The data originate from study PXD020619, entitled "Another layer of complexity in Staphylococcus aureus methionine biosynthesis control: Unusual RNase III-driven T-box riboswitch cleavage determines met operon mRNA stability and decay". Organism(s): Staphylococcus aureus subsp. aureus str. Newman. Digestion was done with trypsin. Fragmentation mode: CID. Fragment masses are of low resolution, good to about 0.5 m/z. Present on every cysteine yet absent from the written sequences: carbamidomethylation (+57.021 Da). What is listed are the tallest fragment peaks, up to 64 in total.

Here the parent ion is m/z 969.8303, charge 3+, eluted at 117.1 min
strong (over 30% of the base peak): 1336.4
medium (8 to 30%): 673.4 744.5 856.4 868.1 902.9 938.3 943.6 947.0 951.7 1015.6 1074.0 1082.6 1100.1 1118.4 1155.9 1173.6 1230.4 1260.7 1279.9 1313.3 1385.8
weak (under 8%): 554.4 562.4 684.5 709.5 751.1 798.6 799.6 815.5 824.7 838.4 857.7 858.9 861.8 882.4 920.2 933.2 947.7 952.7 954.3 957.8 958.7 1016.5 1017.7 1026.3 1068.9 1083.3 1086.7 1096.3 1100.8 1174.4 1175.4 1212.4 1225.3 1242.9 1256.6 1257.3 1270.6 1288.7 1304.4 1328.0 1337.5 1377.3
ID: HVLVIFPHPDDETFSSAGTLANYIQK[Label:13C(6)15N(2)]
Conf.: 0.99
Also possible: none
PTMs: a heavy SILAC label on K26
Molecular formula: C127[13C]6H199N31[15N]2O40
Calculated monoisotopic mass: 2906.4694 Da
Error: -0.1 ppm
Backbone bonds with an ion: 16 of 25
Protein's organism: Staphylococcus aureus
Neutral mass: 2906.469 Da
Peaks accounted for: 562.4 (b5) | 673.4 (y5) | 709.5 (b6) | 744.5 (y6) | 857.7 (y7) | 868.1 (b15²⁺ or y16-H2O²⁺) | 938.3 (b17-H2O²⁺) | 943.6 (b8) | 947.0 (b17²⁺) | 958.7 (y8) | 1015.6 (y9) | 1016.5 (y9 13C) | 1082.6 (b20²⁺) | 1086.7 (y10) | 1100.1 (y20²⁺) | 1118.4 (b21²⁺) | 1173.6 (y11 or y21²⁺) | 1230.4 (y22²⁺) | 1256.6 (b23²⁺) | 1260.7 (y12) | 1279.9 (y23²⁺) | 1313.3 (b24²⁺) | 1336.4 (y24²⁺) | 1385.8 (y25²⁺)